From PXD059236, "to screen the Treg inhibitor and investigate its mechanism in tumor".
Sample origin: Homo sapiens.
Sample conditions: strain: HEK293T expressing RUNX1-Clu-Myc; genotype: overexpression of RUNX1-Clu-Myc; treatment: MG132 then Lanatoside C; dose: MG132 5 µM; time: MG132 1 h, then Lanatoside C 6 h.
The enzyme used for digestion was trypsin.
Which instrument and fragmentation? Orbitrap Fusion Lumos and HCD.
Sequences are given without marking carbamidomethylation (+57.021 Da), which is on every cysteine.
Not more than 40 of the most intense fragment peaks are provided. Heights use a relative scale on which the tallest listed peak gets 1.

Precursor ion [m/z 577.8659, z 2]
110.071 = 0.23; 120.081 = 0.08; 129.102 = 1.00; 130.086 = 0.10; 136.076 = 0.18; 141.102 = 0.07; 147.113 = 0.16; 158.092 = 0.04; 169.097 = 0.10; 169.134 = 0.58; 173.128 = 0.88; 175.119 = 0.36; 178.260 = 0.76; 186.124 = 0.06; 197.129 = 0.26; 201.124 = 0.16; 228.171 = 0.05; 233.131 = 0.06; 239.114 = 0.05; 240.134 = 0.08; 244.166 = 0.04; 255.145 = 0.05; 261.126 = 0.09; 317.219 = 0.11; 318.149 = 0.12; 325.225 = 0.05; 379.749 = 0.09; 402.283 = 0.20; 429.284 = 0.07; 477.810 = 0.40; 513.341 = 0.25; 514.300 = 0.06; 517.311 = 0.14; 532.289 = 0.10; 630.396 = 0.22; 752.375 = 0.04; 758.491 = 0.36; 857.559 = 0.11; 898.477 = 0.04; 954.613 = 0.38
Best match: TVPVKIDKVR
Confidence: secure
Competing matches: n/a
Theoretical neutral mass: 1153.7183 Da; Error: -0.9 ppm; Share of listed intensity explained: 53%; Bond coverage: 7 of 9; Precursor neutral mass: 1153.717 Da
Marked peaks:
175.119  y1+
402.283  y3+
517.311  y4+
630.396  y5+
758.491  y6+
379.749  y6++
857.559  y7+
429.284  y7++
954.613  y8+
477.810  y8++
201.124  b2+
158.092  y1-NH3+
173.128  a2+
169.134  internal-VP-CO
197.129  internal-VP
228.171  internal-VK
325.225  internal-PVK